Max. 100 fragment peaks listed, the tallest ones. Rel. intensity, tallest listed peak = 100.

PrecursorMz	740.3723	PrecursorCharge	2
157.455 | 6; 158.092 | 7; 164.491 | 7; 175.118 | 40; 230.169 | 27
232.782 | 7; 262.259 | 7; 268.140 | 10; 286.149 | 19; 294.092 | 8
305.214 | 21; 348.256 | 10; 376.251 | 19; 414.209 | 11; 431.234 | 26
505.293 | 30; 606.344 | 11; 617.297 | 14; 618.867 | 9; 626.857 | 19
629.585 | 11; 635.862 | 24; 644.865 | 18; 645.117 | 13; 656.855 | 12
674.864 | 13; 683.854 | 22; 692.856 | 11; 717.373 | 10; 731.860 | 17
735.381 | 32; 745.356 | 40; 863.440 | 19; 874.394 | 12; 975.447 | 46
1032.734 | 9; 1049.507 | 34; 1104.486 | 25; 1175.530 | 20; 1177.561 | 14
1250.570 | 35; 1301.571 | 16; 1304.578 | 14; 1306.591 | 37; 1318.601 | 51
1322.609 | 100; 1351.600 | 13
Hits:
- [TMTpro]-AETEQGEQQR | almost certain
PTMs: a TMTpro tag on the N-terminus; Theoretical neutral mass: 1478.7286 Da; Bond coverage: 8 of 9; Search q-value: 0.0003; From protein: Plectin (Plec, Q9QXS1); Species: Mus musculus; Measured neutral mass: 1478.730 Da
Interpreted peaks: 975.447 [y8]; 175.118 [y1]; 745.356 [y6]; 1049.507 [b7]; 735.381 [b4]; 505.293 [b2]; 431.234 [y3]; 1104.486 [y9]; 305.214 [tag ion]; 286.149 [y2-17]; 376.251 [b1]; 863.440 [b5]; 731.860 [precursor-17^2]; 617.297 [y5]; 1177.561 [b8]; 874.394 [y7]; 414.209 [y3-17]; 606.344 [b3]; 717.373 [b4-18]; 348.256 [a1]; 158.092 [y1-17]

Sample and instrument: The sample material stems from Mus musculus. Sample details: strain: C57BL/6J; genotype: wild type; mixed in run: ages 6, 15, 24 and 30 months. The proteins had been digested by trypsin. Measurements were performed with Orbitrap Fusion Lumos as the instrument.